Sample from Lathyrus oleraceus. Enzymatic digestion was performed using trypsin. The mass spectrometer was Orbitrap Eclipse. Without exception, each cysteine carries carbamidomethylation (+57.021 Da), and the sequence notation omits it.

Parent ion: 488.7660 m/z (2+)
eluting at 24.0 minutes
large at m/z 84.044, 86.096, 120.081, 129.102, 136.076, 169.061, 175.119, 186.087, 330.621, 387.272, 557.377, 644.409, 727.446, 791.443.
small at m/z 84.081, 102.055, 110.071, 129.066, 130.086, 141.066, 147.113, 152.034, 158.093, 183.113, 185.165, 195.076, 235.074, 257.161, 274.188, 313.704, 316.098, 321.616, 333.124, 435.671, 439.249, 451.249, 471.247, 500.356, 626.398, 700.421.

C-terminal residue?
R = arginine.

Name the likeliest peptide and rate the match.
GQM[+15.9949]SGILVR (99%)

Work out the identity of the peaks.
Q-NH3 immonium 84.044, L/I immonium 86.096, a2 158.093, b2-NH3 169.061, y1 175.119, b2 186.087, int M[+15.9949]S 235.074, y2-NH3 257.161, y2 274.188, y6-H2O++ 313.704, b3-NH3 316.098, b3 333.124, y3 387.272, y8-H2O++ 451.249, y4 500.356, y5 557.377, y6-H2O 626.398, y6 644.409, y7-CH4SO 727.446, y7 791.443